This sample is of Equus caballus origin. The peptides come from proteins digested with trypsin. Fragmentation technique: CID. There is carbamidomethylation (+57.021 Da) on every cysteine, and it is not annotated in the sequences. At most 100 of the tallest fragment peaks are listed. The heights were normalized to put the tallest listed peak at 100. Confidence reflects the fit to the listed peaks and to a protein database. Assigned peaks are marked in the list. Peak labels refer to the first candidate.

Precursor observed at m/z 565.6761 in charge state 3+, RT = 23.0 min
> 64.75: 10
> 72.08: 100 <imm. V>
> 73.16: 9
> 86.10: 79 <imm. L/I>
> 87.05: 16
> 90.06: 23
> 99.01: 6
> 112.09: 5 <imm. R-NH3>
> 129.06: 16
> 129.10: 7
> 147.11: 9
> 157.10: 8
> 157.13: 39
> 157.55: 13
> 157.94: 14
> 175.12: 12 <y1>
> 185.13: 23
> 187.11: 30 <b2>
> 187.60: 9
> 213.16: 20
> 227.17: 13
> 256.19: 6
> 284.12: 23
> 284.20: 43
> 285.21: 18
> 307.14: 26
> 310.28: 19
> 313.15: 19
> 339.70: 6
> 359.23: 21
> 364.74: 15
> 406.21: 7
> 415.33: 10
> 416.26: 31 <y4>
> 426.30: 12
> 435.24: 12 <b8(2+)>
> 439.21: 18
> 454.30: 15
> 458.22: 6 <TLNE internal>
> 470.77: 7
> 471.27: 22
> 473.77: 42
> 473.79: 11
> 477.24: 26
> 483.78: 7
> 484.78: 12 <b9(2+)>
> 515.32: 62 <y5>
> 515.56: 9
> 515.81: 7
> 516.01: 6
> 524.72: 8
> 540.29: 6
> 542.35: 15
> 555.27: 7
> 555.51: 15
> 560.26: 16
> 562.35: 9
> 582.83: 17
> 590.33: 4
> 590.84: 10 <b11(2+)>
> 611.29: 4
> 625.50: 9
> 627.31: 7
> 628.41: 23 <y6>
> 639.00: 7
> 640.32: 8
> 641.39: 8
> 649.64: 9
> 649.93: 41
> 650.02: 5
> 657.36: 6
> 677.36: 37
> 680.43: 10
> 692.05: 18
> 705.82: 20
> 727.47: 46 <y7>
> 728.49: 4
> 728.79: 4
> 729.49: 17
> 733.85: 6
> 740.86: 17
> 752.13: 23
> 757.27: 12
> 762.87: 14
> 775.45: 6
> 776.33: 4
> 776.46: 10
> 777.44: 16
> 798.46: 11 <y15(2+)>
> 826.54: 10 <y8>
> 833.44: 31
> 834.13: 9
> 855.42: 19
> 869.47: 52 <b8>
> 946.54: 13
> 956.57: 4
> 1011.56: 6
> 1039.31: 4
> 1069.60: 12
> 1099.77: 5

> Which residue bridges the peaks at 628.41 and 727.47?
The gap amounts to 99.06; the matching residue is valine (V) at residue mass 99.07.

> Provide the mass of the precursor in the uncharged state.
1694.006 Da, where the mass equals 3 times (m/z − 1.00728).

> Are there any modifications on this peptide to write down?
No.

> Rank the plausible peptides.
#1 VSKPTLNEVVIVGAIR 99%

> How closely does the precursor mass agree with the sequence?
We calculate m/z 565.6770, so the error is -1.5 ppm.

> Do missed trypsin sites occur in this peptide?
Zero missed sites.

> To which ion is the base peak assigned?
m/z 72.08 = imm. V; the immonium ion of valine.

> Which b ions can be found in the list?
b2, b8, b9 and b11.